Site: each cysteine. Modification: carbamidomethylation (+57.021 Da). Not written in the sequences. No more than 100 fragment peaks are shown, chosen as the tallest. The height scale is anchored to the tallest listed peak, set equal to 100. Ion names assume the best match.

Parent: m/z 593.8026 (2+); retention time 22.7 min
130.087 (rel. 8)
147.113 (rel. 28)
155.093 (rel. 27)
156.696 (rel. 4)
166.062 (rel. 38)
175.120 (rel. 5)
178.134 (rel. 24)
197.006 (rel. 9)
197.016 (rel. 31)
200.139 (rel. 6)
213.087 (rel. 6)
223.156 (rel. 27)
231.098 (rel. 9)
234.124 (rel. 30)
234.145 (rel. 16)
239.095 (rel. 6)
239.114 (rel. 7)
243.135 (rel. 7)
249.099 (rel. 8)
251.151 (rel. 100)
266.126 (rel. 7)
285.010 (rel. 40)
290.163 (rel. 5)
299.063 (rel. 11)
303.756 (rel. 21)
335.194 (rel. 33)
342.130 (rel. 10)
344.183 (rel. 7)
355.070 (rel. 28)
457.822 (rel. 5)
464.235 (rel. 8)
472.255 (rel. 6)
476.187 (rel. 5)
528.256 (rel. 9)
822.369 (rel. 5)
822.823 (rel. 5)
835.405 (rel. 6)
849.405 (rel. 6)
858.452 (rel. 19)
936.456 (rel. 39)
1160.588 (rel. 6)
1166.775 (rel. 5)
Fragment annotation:
130.087,y1-17
147.113,y1
213.087,internal TE-18
223.156,a2
231.098,internal TE
234.145,y2
239.114,internal HT
243.135,internal EL
251.151,b2
335.194,y3
344.183,internal TEL
464.235,y4
528.256,y9-18^2
835.405,y7
936.456,y8
Shortlist: {"LHTELEETSK": "confident, 99%"}
Mods: none; Elemental formula: C50H83N13O20; Calculated mass: 1185.5877 Da; Precursor error: +2.5 ppm; Explained intensity: 46%; Backbone bonds with an ion: 6 of 9; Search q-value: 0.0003; Protein: Lamin-B2 (LMNB2, A0A3Q2HU54); Protein positions: 123-132

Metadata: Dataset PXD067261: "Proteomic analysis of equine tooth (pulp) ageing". The material is from Equus caballus. Conditions of this sample: material: dental pulp of cheek tooth; extract: guanidine hydrochloride extract. Protein digestion was performed with trypsin. The instrument used was Q Exactive HF.